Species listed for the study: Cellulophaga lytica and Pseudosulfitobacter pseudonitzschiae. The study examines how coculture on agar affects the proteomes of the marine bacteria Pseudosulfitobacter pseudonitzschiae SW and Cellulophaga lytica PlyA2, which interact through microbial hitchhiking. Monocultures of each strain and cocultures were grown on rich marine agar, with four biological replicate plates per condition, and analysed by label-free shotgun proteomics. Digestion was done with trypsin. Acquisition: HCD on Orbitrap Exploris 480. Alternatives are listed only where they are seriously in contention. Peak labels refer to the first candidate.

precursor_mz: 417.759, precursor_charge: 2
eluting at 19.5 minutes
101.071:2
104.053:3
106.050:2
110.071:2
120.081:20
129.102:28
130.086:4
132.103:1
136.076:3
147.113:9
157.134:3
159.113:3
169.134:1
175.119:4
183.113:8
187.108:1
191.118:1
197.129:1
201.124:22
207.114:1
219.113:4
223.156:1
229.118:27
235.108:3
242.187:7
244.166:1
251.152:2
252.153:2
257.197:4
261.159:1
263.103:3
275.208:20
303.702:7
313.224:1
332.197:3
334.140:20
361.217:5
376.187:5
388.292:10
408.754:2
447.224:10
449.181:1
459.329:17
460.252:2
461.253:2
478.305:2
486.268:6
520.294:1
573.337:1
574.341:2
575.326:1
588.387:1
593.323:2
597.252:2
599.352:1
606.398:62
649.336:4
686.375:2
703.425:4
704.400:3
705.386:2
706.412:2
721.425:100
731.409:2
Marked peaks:
- 721.43: y6+
- 606.40: y5+
- 129.10: y1-H2O+
- 229.12: b2+
- 201.12: a2+
- 120.08: immonium F
- 275.21: y2+
- 334.14: internal DFA
- 459.33: y4+
- 447.22: b4+
- 388.29: y3+
- 147.11: y1+
- 242.19: internal IK
- 303.70: y5++
- 361.22: y6++
- 376.19: b3+
- 219.11: internal FA
- 257.20: y2-H2O+
- 130.09: y1-NH3+
- 263.10: internal DF
- 235.11: internal DF-CO
- 704.40: y6-NH3+
- 332.20: internal FAI
- 408.75: precursor-H2O++
- 313.22: internal AIK
- 191.12: internal FA-CO
Plausible peptides: {"IDFAIKK": "99%"}
PTMs: none | Chemical formula: C40H67N9O10 | Theoretical neutral mass: 833.5011 Da | Backbone bonds with an ion: 6 of 6 | Protein's organism: Cellulophaga lytica